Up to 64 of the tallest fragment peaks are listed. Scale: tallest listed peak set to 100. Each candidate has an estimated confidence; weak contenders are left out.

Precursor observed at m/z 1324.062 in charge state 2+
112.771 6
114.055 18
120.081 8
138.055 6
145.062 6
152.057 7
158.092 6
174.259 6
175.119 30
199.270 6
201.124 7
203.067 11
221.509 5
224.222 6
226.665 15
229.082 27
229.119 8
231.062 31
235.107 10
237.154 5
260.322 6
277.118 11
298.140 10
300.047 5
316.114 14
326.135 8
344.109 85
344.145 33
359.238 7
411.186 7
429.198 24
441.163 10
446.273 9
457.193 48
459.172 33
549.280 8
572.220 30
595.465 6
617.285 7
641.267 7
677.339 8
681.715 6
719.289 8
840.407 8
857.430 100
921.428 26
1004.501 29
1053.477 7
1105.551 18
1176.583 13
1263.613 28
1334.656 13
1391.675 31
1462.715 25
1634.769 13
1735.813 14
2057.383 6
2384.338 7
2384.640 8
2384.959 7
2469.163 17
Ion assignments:
175.119,y1
359.238,y3
446.273,y4
549.280,y5
677.339,y6
921.428,y8
114.055,b1
229.082,b2
344.109,b3
457.193,b4
572.220,b5
719.289,b6
158.092,y1-NH3
857.430,y8-CH4SO
1004.501,y9-CH4SO
1105.551,y10-CH4SO
1176.583,y11-CH4SO
1263.613,y12-CH4SO
1334.656,y13-CH4SO
1391.675,y14-CH4SO
1462.715,y15-CH4SO
1634.769,y17-CH4SO
1735.813,y18-CH4SO
316.114,a3
429.198,a4
344.145,int DDL
459.172,int DDLD
120.081,immonium F
ID: (ac)-ADDLDFETGDAGASATFPM(ox)QCSALR
Certainty: 99%
Molecular formula: C110H167N29O43S2
Calculated mass: 2646.1214 Da
Matched intensity: 72%
Bonds covered: 12 of 24
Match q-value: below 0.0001
Precursor neutral mass: 2646.109 Da

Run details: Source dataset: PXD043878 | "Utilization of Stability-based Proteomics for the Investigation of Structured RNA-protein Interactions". The analysed material came from Homo sapiens. Sample conditions: strain: LNCaP; material: nuclear lysate. Protein digestion was performed with trypsin. Instrument = Orbitrap Exploris 480; fragmentation = HCD.